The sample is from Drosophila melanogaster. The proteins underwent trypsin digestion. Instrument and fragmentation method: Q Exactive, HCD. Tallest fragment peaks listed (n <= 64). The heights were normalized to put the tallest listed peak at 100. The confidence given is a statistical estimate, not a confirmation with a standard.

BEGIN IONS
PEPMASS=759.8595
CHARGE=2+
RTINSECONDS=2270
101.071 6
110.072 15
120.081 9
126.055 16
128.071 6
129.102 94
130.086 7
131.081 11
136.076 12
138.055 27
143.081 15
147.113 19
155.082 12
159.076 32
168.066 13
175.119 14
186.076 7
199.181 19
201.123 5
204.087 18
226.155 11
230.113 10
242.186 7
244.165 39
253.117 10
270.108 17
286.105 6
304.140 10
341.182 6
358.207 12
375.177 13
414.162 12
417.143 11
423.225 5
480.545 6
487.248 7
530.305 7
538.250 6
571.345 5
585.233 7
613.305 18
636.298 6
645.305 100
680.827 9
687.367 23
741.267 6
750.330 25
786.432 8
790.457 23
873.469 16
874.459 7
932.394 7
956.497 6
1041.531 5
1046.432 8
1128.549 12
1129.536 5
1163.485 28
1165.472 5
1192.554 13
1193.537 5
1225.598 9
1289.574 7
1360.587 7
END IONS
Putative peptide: SAAPGDM[Oxidation]SVSLENPK
Reliability: very strong
Other contenders: -
Formula: C62H103N17O25S; Monoisotopic mass: 1517.7032 Da; Error: +0.8 ppm; Share of listed intensity explained: 54%; Backbone bonds with an ion: 10 of 14; Protein match: Zinc finger protein swm (swm, Q9VIV2); Species: Drosophila melanogaster
Peak assignments: 129.102 y1-H2O, 130.086 y1-NH3, 131.081 a2, 147.113 y1, 159.076 b2, 226.155 y2-H2O, 230.113 b3, 244.165 y2, 270.108 int(PGD), 341.182 y3-NH3, 358.207 y3, 417.143 int(PGDM[Oxidation]), 487.248 y4, 613.305 y12-CH4SO++, 636.298 y12-H2O++, 645.305 y12++, 680.827 y13++, 687.367 y6, 786.432 y7, 873.469 y8, 956.497 y9-CH4SO, 1128.549 y11-CH4SO, 1192.554 y11, 1225.598 y12-CH4SO